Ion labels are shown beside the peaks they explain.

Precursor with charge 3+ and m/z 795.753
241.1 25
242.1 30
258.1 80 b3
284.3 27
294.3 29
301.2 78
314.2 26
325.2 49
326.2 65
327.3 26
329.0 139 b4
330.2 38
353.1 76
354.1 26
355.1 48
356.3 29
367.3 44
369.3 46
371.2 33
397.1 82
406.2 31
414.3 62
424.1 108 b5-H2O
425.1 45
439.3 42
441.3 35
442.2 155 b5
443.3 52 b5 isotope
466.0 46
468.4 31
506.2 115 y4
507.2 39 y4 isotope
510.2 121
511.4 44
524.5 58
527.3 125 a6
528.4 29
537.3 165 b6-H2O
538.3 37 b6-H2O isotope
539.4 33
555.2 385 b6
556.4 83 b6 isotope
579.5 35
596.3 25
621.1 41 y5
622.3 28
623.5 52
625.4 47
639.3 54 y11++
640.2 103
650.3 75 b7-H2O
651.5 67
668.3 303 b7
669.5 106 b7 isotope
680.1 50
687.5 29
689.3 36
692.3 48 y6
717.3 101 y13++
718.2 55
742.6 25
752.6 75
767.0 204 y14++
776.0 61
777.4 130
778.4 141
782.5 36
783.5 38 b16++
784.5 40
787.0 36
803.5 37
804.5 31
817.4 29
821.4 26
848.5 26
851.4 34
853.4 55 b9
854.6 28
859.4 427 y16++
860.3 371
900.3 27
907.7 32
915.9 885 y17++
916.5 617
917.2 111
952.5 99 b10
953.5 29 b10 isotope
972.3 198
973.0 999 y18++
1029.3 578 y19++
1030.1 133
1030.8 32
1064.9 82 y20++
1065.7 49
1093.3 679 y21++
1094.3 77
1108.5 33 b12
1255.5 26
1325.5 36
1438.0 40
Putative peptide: AEGALLINAVGVDDVKQADEMVK
Chance of being right: 0.99
Molecular formula: C102H173N27O36S
Bonds covered: 13 of 22
Organism: Escherichia coli

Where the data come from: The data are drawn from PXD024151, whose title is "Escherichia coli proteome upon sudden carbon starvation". The sample derives from Escherichia coli. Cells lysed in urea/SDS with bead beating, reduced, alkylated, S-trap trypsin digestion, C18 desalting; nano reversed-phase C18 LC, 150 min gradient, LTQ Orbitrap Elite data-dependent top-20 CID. The sample: material: cells. Proteolysis was carried out with trypsin. Acquired on LTQ Orbitrap Elite with CID. Fragment masses are of low resolution, good to about 0.5 m/z.